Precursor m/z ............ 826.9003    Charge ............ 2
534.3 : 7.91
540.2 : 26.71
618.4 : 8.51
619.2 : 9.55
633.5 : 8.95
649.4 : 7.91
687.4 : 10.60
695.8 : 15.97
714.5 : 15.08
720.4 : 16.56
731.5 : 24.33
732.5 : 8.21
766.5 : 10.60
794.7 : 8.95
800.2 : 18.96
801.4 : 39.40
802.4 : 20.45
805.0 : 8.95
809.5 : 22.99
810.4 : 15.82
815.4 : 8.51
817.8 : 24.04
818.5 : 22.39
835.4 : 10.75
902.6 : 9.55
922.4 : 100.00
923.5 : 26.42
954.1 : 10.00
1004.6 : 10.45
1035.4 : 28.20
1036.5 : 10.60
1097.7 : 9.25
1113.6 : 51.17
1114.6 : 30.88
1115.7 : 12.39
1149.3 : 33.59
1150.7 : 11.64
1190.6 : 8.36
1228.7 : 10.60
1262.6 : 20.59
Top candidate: VYQLNISDADAMNAK - 99%
Modifications: none
Elemental formula: C70H113N19O25S
Explained intensity: 58%
Backbone bonds with an ion: 10 of 14
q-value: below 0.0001
Precursor neutral mass: 1651.786 Da
Order not shown by the fragments: V1-Y2, M12-K15
Fragment annotation: 534.3 is y5; 618.4 is b5; 649.4 is y6; 695.8 is y13 2+; 714.5 is b6-NH3; 720.4 is y7; 731.5 is b6; 732.5 is b6 M+1; 801.4 is b7-NH3; 802.4 is b7-NH3 M+1; 817.8 is p-H2O 2+; 835.4 is y8; 922.4 is y9; 923.5 is y9 M+1; 1004.6 is b9; 1035.4 is y10; 1036.5 is y10 M+1; 1149.3 is y11; 1190.6 is b11; 1262.6 is y12

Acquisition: The study covers Bathymodiolus thermophilus and Bathymodiolus azoricus. Sample details: material: gill tissue. Peptides were generated by digestion with trypsin. MS2 resolution: low (0.5 m/z tolerance).